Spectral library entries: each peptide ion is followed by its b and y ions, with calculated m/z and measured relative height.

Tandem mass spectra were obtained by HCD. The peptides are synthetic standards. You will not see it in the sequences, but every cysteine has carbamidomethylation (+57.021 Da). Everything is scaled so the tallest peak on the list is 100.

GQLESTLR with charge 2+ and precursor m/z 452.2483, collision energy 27
(175.119, 4) <y1>
(186.087, 56) <b2>
(288.203, 3) <y2>
(299.171, 8) <b3>
(359.708, 4) <y6++>
(389.251, 6) <y3>
(476.283, 40) <y4>
(605.325, 65) <y5>
(718.409, 100) <y6>

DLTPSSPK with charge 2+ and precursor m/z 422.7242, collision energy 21
(147.113, 1) <y1>
(229.118, 55) <b2>
(244.166, 4) <y2>
(258.145, 8) <y5++>
(308.669, 20) <y6++>
(330.166, 28) <b3>
(418.230, 3) <y4>
(515.282, 100) <y5>
(616.330, 78) <y6>

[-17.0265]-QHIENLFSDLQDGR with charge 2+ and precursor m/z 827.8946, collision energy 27
(175.119, 2) <y1>
(232.140, 31) <y2>
(249.098, 100) <b2>
(347.167, 15) <y3>
(362.182, 56) <b3>
(475.226, 14) <y4>
(491.225, 43) <b4>
(588.310, 22) <y5>
(605.268, 67) <b5>
(703.337, 16) <y6>
(703.849, 1) <y12++>
(718.352, 67) <b6>
(790.369, 62) <y7>
(865.420, 13) <b7>
(937.437, 81) <y8>
(952.452, 2) <b8>
(1050.521, 27) <y9>
(1067.479, 8) <b9>
(1164.564, 36) <y10>
(1180.563, 3) <b10>
(1293.607, 33) <y11>
(1308.622, 3) <b11>
(1406.691, 10) <y12>
(1423.649, 4) <b12>

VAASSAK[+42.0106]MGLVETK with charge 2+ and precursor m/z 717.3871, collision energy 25
(147.113, 13) <y1>
(171.113, 81) <b2>
(242.150, 48) <b3>
(248.160, 40) <y2>
(329.182, 27) <b4>
(377.203, 59) <y3>
(416.214, 13) <b5>
(474.265, 8) <y8++>
(476.271, 37) <y4>
(487.251, 19) <b6>
(509.784, 9) <y9++>
(553.300, 15) <y10++>
(589.356, 15) <y5>
(596.816, 25) <y11++>
(632.334, 62) <y12++>
(646.377, 90) <y6>
(657.357, 26) <b7>
(667.853, 32) <y13++>
(777.417, 100) <y7>
(788.397, 21) <b8>
(845.419, 6) <b9>
(947.523, 87) <y8>
(958.503, 19) <b10>
(1018.560, 75) <y9>
(1057.571, 18) <b11>
(1105.592, 93) <y10>
(1186.614, 11) <b12>
(1192.624, 84) <y11>
(1263.661, 59) <y12>
(1287.661, 2) <b13>
(1334.698, 11) <y13>

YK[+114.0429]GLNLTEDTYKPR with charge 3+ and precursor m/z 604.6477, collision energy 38
(136.074, 100) <imm(Y)>
(175.119, 23) <y1>
(272.172, 92) <y2>
(332.692, 8) <y5++>
(390.206, 9) <y6++>
(400.267, 38) <y3>
(406.208, 13) <b2>
(505.251, 9) <y8++>
(563.330, 50) <y4>
(576.314, 16) <b4>
(664.378, 89) <y5>
(690.357, 46) <b5>
(779.405, 80) <y6>
(803.441, 16) <b6>
(908.447, 93) <y7>
(1009.495, 92) <y8>
(1122.579, 17) <y9>
(1236.622, 16) <y10>